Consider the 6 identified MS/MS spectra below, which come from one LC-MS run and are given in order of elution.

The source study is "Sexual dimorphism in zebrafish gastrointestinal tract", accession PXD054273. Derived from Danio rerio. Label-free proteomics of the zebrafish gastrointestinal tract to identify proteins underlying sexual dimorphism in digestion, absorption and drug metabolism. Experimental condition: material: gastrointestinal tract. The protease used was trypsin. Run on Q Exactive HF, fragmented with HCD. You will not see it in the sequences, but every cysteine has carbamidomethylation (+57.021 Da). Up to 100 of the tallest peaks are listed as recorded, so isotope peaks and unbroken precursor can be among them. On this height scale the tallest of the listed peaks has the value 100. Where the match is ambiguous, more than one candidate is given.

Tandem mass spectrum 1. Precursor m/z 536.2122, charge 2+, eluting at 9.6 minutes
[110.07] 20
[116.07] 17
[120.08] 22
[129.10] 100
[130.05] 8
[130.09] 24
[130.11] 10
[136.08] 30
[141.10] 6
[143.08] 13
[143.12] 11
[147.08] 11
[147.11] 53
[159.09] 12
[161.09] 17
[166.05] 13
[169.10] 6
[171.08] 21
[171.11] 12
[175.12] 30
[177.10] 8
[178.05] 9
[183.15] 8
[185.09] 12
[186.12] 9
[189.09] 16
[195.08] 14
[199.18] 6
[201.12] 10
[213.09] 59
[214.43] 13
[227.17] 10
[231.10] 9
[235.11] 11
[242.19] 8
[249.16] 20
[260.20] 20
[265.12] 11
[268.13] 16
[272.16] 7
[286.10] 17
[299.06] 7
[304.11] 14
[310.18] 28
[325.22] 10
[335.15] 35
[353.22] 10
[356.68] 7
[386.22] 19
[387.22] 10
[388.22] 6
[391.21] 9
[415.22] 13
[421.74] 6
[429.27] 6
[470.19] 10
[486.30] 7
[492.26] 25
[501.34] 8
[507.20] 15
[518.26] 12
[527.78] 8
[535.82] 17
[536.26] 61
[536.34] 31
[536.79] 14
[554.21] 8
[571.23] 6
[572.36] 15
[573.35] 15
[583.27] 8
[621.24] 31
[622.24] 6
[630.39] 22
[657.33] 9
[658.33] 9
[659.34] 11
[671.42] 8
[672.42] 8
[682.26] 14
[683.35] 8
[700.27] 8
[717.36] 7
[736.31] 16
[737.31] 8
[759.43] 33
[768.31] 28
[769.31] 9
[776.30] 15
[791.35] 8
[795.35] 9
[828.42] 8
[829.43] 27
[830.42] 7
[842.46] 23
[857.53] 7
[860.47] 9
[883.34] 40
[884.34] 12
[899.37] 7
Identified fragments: y1 175.12, y2 335.15, y4 507.20, y5 621.24, y6 768.31, y7 883.34, b2 189.09, b3 304.11, b2-H2O 171.08, b3-H2O 286.10, a2 161.09, F immonium 120.08, y5 13C 622.24, y6 13C 769.31, y7 13C 884.34
Peptide: STDFNGDCR 99%

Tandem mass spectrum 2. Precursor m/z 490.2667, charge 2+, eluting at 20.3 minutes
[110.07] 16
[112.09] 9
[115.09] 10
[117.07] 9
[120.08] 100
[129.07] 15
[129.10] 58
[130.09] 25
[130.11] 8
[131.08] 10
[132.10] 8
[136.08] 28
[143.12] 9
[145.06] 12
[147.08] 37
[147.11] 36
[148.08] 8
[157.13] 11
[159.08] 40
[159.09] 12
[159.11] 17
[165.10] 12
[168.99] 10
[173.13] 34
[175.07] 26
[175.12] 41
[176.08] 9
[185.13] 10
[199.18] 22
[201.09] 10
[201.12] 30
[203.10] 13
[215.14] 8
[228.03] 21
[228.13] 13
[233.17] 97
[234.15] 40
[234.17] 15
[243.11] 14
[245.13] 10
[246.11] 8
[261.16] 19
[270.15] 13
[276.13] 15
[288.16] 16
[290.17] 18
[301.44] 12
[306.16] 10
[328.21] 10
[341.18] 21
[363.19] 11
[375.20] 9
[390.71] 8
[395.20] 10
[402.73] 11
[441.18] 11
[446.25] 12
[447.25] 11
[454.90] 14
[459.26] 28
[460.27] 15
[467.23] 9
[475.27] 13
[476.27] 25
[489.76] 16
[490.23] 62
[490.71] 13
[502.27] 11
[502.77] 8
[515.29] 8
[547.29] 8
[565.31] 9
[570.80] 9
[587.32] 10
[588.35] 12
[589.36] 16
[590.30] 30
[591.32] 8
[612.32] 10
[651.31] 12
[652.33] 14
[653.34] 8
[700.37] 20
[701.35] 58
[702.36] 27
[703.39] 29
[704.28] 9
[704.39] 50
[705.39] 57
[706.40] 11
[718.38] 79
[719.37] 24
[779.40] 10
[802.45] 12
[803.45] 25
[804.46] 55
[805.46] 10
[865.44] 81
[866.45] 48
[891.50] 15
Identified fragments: y1 147.11, y2 234.15, y3 363.19, y4 476.27, y6 718.38, y7 865.44, b2 261.16, y1-H2O 129.10, y1-NH3 130.09, y6-H2O 700.37, y6-NH3 701.35, a2 233.17, F immonium 120.08, y1-H2O 13C 130.11, a2 13C 234.17, y6-NH3 13C 702.36, y6 13C 719.37, y7 13C 866.45
Peptide: IFQNLESK as its M+1 isotope 99%

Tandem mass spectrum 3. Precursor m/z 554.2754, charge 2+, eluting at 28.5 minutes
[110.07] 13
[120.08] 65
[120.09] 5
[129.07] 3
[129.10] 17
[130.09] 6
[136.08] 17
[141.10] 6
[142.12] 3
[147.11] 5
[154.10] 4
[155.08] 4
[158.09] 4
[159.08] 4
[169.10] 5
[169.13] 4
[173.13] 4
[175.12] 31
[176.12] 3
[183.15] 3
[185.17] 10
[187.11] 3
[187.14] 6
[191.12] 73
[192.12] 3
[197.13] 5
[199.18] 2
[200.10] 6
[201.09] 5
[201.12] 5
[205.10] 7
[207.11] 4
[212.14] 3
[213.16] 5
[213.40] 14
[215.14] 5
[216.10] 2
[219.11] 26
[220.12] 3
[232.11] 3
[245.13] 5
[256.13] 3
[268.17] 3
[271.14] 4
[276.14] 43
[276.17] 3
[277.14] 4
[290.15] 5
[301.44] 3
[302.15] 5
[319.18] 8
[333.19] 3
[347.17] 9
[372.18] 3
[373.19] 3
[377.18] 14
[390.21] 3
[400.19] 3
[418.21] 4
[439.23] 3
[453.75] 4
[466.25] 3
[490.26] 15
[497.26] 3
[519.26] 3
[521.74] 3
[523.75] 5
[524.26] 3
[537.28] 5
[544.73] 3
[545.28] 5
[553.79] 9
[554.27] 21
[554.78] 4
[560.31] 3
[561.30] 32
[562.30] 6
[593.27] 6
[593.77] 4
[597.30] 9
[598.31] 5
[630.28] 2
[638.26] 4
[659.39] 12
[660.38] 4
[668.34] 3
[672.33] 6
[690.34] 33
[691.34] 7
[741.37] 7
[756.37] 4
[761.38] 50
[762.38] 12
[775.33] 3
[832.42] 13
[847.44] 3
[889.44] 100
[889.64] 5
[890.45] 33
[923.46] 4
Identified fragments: y1 175.12, y2 290.15, y3 377.18, y4 490.26, y5 561.30, y6 690.34, y7 761.38, y8 832.42, y9 889.44, b2 219.11, b3 276.14, b4 347.17, b5 418.21, y1-NH3 158.09, y6-H2O 672.33, a2 191.12, a4 319.18, precursor^2 554.27, internal GA 129.07, internal IS-CO 173.13, internal GAA 200.10, internal AE 201.09, internal IS 201.12, internal FG 205.10, F immonium 120.08, y1 13C 176.12, a2 13C 192.12, b2 13C 220.12, b3 13C 277.14, precursor^2 13C 554.78, y5 13C 562.30, y6 13C 691.34, y7 13C 762.38, y9 13C 890.45
Peptide: AFGAAEAISDR 99%

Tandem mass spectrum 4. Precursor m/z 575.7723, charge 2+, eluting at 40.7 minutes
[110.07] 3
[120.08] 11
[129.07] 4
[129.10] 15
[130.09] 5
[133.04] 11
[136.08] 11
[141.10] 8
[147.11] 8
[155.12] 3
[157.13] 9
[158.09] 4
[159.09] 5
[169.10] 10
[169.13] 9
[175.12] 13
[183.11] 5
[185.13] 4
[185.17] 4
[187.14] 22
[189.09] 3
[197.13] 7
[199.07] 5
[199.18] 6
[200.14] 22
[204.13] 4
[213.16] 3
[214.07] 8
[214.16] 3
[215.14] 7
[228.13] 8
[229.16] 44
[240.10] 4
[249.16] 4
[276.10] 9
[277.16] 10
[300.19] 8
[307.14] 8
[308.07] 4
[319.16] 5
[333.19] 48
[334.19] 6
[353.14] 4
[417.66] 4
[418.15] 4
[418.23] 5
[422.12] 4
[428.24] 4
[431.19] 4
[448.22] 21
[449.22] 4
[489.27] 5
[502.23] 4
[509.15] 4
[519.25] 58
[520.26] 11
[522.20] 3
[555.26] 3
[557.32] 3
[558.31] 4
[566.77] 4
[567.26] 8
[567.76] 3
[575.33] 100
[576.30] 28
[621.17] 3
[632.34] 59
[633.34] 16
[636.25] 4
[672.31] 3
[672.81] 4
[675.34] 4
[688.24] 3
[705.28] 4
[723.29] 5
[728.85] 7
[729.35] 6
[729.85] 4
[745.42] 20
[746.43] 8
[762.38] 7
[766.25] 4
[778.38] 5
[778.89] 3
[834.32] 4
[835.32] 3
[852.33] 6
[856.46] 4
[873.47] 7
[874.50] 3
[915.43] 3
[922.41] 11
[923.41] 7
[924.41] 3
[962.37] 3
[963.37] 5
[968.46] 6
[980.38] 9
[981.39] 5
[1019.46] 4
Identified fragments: y1 147.11, y2 204.13, y3 319.16, y4 418.23, y5 489.27, y6 675.34, y7 762.38, y8 922.41, b2 228.13, y1-H2O 129.10, y1-NH3 130.09, a2 200.14, C(cam) immonium 133.04, W immonium 159.09
Peptide: NLCSWAVDGK as its M+1 isotope 90%

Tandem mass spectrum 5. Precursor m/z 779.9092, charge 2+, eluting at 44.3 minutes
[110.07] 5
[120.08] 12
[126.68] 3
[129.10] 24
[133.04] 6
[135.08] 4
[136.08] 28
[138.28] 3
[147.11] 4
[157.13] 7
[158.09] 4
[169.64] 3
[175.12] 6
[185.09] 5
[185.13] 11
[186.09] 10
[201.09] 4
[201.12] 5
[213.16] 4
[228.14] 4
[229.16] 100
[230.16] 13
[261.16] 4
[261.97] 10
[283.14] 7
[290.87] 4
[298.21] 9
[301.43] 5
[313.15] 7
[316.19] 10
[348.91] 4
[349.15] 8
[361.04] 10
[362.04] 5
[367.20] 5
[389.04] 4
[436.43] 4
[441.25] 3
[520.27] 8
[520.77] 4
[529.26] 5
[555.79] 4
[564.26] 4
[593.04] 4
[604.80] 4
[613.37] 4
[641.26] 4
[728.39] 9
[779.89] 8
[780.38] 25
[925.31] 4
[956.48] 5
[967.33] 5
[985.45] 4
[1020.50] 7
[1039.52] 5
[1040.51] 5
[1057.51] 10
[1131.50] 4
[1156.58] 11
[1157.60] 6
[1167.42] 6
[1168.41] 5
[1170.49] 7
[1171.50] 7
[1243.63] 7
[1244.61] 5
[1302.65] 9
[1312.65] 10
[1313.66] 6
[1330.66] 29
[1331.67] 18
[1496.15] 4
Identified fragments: y2 229.16, y3 316.19, b5 613.37, b6 728.39, b8 956.48, b9 1057.51, b9^2 529.26, b10 1156.58, b11 1243.63, b12 1330.66, b9-H2O 1039.52, b9-NH3 1040.51, b9-H2O^2 520.27, b12-H2O 1312.65, internal SP 185.09, internal TV 201.12, y2 13C 230.16, b9-H2O^2 13C 520.77, b10 13C 1157.60, b12-H2O 13C 1313.66
Peptide: LRETIDNNTVSSPL 99%

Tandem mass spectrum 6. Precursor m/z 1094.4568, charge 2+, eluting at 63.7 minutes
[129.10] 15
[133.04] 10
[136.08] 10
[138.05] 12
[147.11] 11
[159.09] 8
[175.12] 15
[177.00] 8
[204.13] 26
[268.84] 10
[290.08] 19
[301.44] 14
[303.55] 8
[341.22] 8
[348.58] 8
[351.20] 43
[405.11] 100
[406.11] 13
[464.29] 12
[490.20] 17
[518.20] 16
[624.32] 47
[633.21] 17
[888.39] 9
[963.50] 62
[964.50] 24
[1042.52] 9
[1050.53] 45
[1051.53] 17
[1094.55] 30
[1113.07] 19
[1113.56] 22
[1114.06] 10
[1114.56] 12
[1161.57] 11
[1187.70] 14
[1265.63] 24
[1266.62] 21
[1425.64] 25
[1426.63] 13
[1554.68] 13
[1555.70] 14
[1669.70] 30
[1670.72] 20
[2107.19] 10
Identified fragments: y1 147.11, y2 204.13, y3 351.20, y4 464.29, y5 624.32, y8 963.50, y9 1050.53, y11 1265.63, y12 1425.64, y13 1554.68, y14 1669.70, b2 290.08, b3 405.11, b4 518.20, b5 633.21, y1-H2O 129.10, y10-NH3 1161.57, a1 133.04, a4 490.20, b3 13C 406.11, y9 13C 1051.53, y11 13C 1266.62
Peptide: CEDIDECSQSPEICIFGK as its M+1 isotope 99%